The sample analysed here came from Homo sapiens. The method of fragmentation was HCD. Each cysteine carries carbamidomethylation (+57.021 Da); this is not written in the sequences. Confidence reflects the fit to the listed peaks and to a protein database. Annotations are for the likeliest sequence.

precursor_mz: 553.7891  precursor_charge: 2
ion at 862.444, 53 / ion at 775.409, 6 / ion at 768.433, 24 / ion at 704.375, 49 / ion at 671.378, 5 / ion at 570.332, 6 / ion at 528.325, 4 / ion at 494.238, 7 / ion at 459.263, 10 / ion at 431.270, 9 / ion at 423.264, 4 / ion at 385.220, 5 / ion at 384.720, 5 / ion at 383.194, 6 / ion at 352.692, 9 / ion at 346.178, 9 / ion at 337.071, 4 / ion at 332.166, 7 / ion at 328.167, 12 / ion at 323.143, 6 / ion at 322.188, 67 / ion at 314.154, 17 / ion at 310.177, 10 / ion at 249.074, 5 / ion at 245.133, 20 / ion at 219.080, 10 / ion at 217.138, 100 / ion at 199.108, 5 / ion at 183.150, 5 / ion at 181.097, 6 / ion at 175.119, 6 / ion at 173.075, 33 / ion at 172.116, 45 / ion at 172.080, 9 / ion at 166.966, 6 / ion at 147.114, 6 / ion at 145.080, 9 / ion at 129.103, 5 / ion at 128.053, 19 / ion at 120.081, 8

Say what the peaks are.
175.119 y1
322.188 y2
494.238 y4
704.375 y6
352.692 y6^2
775.409 y7
862.444 y8
245.133 b2
332.166 b3
314.154 b3-H2O
217.138 a2
383.194 internal PLGD
120.081 Imm-F

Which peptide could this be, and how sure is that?
MISAPLGDFR (confidence 0.99)

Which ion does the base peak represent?
The peak at m/z 217.138 is a2: the first 2 residues (MI), charge 1+, minus CO.

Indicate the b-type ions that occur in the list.
b2 and b3.

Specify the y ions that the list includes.
y1, y2, y4, y6, y7 and y8.